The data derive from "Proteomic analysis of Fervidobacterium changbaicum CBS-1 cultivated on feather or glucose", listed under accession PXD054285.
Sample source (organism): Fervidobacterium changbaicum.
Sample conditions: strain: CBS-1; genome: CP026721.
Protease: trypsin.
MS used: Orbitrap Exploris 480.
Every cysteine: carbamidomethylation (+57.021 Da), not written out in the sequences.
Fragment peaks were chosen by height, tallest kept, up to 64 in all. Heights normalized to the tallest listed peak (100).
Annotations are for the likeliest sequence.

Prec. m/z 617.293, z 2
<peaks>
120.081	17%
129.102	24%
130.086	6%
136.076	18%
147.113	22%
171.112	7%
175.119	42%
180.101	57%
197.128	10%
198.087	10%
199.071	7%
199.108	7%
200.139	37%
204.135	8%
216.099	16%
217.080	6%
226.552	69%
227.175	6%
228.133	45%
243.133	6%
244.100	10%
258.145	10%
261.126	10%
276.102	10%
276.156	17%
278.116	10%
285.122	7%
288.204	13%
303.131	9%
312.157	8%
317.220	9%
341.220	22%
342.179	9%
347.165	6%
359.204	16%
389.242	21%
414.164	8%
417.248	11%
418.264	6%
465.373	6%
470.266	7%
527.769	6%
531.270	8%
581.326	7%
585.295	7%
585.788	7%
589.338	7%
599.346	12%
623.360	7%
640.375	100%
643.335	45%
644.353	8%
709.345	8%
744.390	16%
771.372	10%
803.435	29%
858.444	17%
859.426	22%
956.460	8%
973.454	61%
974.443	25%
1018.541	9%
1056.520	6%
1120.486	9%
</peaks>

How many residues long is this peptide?
Residue count: 10.

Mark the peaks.
y1 175.12
b2-CH4SO 197.13
b2 261.13
y2 288.20
b3-CH4SO 312.16
y3 417.25
parent-CH4SO++ 585.30
y5 643.34
y6 744.39
y7 858.44
y8 973.45
y9 1120.49

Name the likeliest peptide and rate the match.
LM(ox)DNTPEEIR (prob. 99%)

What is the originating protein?
Ornithine carbamoyltransferase (argF, A0ABX5QQI8), residues 13 to 22.

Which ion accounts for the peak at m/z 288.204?
The ion at m/z 288.204 is y2, corresponding to the last 2 residues (IR), charge 1+.

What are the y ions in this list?
y1, y2, y3, y5, y6, y7, y8 and y9.